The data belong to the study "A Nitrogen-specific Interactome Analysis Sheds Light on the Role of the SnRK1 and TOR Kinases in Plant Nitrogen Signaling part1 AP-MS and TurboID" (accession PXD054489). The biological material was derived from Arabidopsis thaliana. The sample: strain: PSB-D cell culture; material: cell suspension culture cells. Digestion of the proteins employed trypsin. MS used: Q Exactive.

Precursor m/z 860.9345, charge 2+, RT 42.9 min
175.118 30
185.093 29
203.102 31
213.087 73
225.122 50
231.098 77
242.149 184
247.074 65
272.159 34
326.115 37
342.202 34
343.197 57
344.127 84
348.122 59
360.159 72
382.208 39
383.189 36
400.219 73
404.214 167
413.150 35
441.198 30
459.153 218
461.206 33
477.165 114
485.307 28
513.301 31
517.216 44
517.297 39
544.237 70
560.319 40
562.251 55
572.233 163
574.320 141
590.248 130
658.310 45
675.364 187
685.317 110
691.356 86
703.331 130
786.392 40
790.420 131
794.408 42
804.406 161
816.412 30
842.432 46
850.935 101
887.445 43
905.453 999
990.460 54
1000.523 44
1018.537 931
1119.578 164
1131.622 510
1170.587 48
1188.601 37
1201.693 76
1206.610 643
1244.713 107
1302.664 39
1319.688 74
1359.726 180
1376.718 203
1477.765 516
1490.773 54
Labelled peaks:
404.21,y4
517.30,y5
574.32,y6
675.36,y7
804.41,y8
905.45,y9
1018.54,y10
1131.62,y11
1244.71,y12
1359.73,y13
1490.77,y14
231.10,b2
477.17,b4
590.25,b5
703.33,b6
816.41,b7
786.39,y8-H2O
887.45,y9-H2O
1000.52,y10-H2O
213.09,b2-H2O
344.13,b3-H2O
459.15,b4-H2O
572.23,b5-H2O
685.32,b6-H2O
203.10,a2
562.25,a5
242.15,IGA internal
247.07,MD internal
272.16,TGI internal
342.20,DLL internal
348.12,TMD internal
360.16,MDL internal
461.21,TMDL internal
Top hit: ETMDLLITETGIGAEK (confidence 99%)
Modifications: none | Monoisotopic mass: 1719.8601 Da | Precursor error: -3.3 ppm | Cleavages seen: 11 of 15 | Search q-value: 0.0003 | Observed mass: 1719.854 Da | Order not fixed by the main ion series: E1-T2, G13-K16